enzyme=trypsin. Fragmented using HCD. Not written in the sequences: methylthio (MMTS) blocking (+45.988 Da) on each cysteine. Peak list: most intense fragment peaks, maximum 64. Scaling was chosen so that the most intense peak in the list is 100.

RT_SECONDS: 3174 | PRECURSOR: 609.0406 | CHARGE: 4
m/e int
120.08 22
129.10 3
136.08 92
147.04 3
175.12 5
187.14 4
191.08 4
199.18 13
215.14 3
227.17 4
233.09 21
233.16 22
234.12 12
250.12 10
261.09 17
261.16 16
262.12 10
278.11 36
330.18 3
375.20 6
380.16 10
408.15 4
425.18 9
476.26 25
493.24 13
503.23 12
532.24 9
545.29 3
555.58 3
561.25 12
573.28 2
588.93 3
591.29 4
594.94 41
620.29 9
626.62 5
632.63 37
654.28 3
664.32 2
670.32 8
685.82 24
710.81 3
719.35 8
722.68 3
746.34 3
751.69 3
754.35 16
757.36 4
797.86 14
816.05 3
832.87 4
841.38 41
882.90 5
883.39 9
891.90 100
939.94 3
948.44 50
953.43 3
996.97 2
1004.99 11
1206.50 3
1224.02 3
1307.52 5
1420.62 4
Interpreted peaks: [(175.12, "y1 +R"), (476.26, "y4 +GIM"), (591.29, "y5 +N[Deamidated]"), (841.38, "y7 +YS"), (620.29, "y10++ +QNR"), (685.82, "y11++ +M"), (754.35, "y12++ +H"), (503.23, "y12+++"), (797.86, "y13++ +S"), (532.24, "y13+++"), (561.25, "y14+++ +S"), (891.90, "y15++ +T"), (594.94, "y15+++"), (948.44, "y16++ +I"), (632.63, "y16+++"), (1004.99, "y17++ +L"), (670.32, "y17+++"), (719.35, "y18+++ +F"), (757.36, "y19+++ +N"), (278.11, "b2 +YN"), (425.18, "b3 +F"), (832.87, "y14-NH3++"), (882.90, "y15-H2O++"), (883.39, "y15-NH3++"), (261.09, "b2-NH3"), (408.15, "b3-NH3"), (250.12, "a2"), (187.14, "int. IT-CO"), (199.18, "int. LI-CO"), (215.14, "int. IT"), (227.17, "int. LI"), (233.16, "int. FL-CO"), (234.12, "int. NF-CO"), (261.16, "int. FL"), (262.12, "int. NF"), (375.20, "int. NFL"), (120.08, "F immonium"), (136.08, "Y immonium")]
Suggested sequence: YNFLITSSHMQNRYSN[Deamidated]GIMR [0.45]; else YNFLITSSHMQN[Deamidated]RYSNGIMR [0.35]; else YNFLITSSHMQ[Deamidated]NRYSNGIMR [0.15]
The doubt is over which residue is modified.
Measured neutral mass: 2432.133 Da